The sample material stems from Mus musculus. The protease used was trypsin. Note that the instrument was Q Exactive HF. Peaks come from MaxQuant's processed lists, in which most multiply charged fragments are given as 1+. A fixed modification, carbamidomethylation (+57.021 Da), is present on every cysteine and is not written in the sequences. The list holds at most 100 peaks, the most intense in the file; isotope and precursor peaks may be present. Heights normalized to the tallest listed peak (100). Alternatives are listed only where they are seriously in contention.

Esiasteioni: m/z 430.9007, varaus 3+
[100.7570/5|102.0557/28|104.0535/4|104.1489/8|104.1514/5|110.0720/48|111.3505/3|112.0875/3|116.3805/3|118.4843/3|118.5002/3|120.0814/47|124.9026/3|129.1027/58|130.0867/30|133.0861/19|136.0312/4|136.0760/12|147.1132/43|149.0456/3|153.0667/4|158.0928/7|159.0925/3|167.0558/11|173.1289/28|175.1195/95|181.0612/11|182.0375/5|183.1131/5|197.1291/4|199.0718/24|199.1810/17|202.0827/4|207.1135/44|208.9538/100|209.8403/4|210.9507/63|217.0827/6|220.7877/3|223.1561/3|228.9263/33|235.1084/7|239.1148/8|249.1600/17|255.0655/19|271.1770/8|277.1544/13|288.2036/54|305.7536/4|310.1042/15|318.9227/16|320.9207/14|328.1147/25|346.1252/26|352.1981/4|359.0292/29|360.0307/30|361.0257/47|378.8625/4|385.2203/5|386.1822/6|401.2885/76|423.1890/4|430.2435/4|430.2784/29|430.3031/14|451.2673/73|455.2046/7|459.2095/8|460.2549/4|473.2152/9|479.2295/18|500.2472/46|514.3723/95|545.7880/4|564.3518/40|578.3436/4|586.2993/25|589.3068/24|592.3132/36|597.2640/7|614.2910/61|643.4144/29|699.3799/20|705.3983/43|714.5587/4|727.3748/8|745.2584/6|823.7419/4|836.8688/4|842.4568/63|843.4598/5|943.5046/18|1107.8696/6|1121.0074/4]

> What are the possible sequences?
ISFTHIISNMK (prob. 99%)

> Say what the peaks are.
104.05 immonium M; 110.07 immonium H; 120.08 immonium F; 129.10 y1-H2O; 130.09 y1-NH3; 147.11 y1; 173.13 a2; 183.11 b2-H2O; 352.20 internal THI; 386.18 internal FTH; 451.27 internal HIIS; 473.22 internal SFTH; 479.23 y4; 545.79 y9++; 586.30 b5; 589.31 y10++; 592.31 y5; 699.38 b6; 705.40 y6; 842.46 y7; 843.46 y7 13C; 943.50 y8

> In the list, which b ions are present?
b5 and b6.

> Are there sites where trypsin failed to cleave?
Missed sites: 0.

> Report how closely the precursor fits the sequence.
That is an error of +0.1 ppm, since the calculated m/z is 430.9007.

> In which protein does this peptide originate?
Small ribosomal subunit protein mS31 (Mrps31, Q61733), residues 188 to 198.